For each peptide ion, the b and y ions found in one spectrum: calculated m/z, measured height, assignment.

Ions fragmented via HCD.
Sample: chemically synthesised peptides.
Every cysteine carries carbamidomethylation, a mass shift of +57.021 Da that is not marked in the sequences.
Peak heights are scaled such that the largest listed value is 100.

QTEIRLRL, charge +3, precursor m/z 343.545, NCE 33
- 279.1977;100 [y4 2+]
- 288.2030;26 [y2]
- 335.7398;79 [y5 2+]
- 400.2610;72 [y6 2+]
- 401.2871;25 [y3]
- 450.7849;36 [y7 2+]

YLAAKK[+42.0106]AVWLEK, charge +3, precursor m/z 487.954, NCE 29
- 147.1128;7 [y1]
- 276.1554;7 [y2]
- 277.1547;14 [b2]
- 348.1918;2 [b3]
- 389.2395;6 [y3]
- 522.3160;24 [y8 2+]
- 557.8346;19 [y9 2+]
- 575.3188;13 [y4]
- 593.3531;100 [y10 2+]
- 593.8528;48 [b10 2+]
- 649.8952;36 [y11 2+]
- 674.3872;7 [y5]
- 745.4243;14 [y6]
- 788.4665;2 [b7]
- 915.5298;15 [y7]
- 1043.6248;3 [y8]
- 1114.6619;1 [y9]

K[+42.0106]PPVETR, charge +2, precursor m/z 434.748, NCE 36
- 175.1190;8 [y1]
- 268.1656;4 [b2]
- 276.1666;26 [y2]
- 301.1689;22 [y5 2+]
- 349.6952;31 [y6 2+]
- 365.2183;1 [b3]
- 405.2092;8 [y3]
- 504.2776;11 [y4]
- 601.3304;100 [y5]
- 698.3832;23 [y6]

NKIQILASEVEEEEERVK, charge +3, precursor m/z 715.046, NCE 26
- 147.1128;6 [y1]
- 246.1812;2 [y2]
- 330.6874;1 [y5 2+]
- 356.2292;22 [b3]
- 391.2502;1 [b7 2+]
- 402.2823;3 [y3]
- 459.7300;4 [y7 2+]
- 484.2878;10 [b4]
- 499.2875;2 [b9 2+]
- 524.2513;5 [y8 2+]
- 531.3250;3 [y4]
- 548.8217;2 [b10 2+]
- 573.7855;6 [y9 2+]
- 597.3719;8 [b5]
- 613.3430;1 [b11 2+]
- 638.3068;2 [y10 2+]
- 660.3675;6 [y5]
- 681.8228;7 [y11 2+]
- 710.4559;5 [b6]
- 717.3414;15 [y12 2+]
- 773.8834;27 [y13 2+]
- 781.4930;5 [b7]
- 789.4101;7 [y6]
- 830.4254;30 [y14 2+]
- 868.5251;2 [b8]
- 894.4547;100 [y15 2+]
- 918.4527;10 [y7]
- 949.4787;4 [b16 2+]
- 950.9968;14 [y16 2+]
- 997.5677;7 [b9]
- 999.0129;3 [b17 2+]
- 1015.0443;4 [y17 2+]
- 1047.4952;12 [y8]
- 1096.6361;2 [b10]
- 1146.5637;4 [y9]
- 1275.6063;2 [y10]
- 1362.6383;3 [y11]
- 1433.6754;3 [y12]
- 1546.7595;1 [y13]

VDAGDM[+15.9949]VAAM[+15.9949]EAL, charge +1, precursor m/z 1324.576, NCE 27
- 332.1816;2 [y3]
- 343.1612;1 [b4]
- 458.1881;9 [b5]
- 479.2170;13 [y4]
- 550.2542;11 [y5]
- 605.2236;77 [b6]
- 621.2913;22 [y6]
- 704.2920;98 [b7]
- 720.3597;21 [y7]
- 775.3291;100 [b8]
- 846.3662;90 [b9]
- 867.3951;13 [y8]
- 982.4220;3 [y9]
- 993.4016;55 [b10]
- 1039.4435;7 [y10]
- 1110.4806;14 [y11]
- 1122.4442;64 [b11]
- 1193.4813;62 [b12]
- 1225.5076;2 [y12]

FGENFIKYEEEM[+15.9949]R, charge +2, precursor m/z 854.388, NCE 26
- 175.1190;10 [y1]
- 205.0972;8 [b2]
- 322.1544;32 [y2]
- 334.1397;11 [b3]
- 448.1827;27 [b4]
- 451.1969;17 [y3]
- 500.7238;1 [y7 2+]
- 557.2659;1 [y8 2+]
- 580.2396;19 [y4]
- 595.2511;42 [b5]
- 630.8001;8 [y9 2+]
- 687.8215;47 [y10 2+]
- 708.3351;33 [b6]
- 709.2821;31 [y5]
- 752.3428;18 [y11 2+]
- 780.8536;26 [y12 2+]
- 836.4301;16 [b7]
- 872.3455;93 [y6]
- 999.4935;17 [b8]
- 1000.4404;100 [y7]
- 1113.5245;44 [y8]
- 1128.5360;12 [b9]
- 1257.5786;10 [b10]
- 1260.5929;13 [y9]
- 1374.6359;1 [y10]
- 1386.6212;14 [b11]
- 1533.6566;1 [b12]

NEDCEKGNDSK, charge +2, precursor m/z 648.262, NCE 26
- 147.1128;14 [y1]
- 234.1448;100 [y2]
- 244.0928;25 [b2]
- 349.1718;5 [y3]
- 359.1198;11 [b3]
- 463.2147;3 [y4]
- 469.2058;15 [y8 2+]
- 519.1504;5 [b4]
- 520.2361;27 [y5]
- 526.7193;47 [y9 2+]
- 575.2093;2 [b10 2+]
- 591.2406;24 [y10 2+]
- 776.2880;4 [b6]
- 777.3737;9 [y7]
- 937.4044;18 [y8]
- 947.3524;4 [b8]
- 1052.4313;35 [y9]
- 1062.3793;69 [b9]
- 1149.4113;5 [b10]